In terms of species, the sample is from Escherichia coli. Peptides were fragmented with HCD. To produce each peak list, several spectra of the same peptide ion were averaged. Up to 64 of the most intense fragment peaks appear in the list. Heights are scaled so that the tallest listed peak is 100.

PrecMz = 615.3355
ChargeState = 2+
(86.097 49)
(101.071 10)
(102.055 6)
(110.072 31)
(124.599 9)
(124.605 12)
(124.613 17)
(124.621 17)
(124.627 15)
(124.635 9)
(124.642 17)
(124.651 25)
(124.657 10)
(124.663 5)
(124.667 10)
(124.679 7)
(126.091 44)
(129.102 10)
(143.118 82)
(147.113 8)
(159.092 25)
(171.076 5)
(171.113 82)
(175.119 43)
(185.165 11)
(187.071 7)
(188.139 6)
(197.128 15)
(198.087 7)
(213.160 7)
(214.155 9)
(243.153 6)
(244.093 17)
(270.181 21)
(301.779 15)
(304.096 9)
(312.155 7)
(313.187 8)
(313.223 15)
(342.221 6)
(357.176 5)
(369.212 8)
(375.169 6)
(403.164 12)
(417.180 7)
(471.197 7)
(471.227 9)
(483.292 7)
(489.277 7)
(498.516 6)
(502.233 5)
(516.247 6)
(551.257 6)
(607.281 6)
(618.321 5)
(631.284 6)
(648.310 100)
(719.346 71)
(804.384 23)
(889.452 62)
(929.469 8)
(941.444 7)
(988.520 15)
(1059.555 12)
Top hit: VAAVK(+42.01)APGFGDR (prob. 99%)
Mods: acetylation on K5
Formula: C55H88N16O16
Protein: Chaperonin GroEL (groEL, P0A6F5)
Protein positions: 273-284
Taxon: Escherichia coli
Peak identities: 126.091 -> Imm-K(ac)-NH3 | 143.118 -> a2 | 171.113 -> b2 | 175.119 -> y1 | 214.155 -> a3 | 270.181 -> VK(+42.01) internal | 551.257 -> y5 | 631.284 -> y6-NH3 | 648.310 -> y6 | 719.346 -> y7 | 889.452 -> y8 | 988.520 -> y9 | 1059.555 -> y10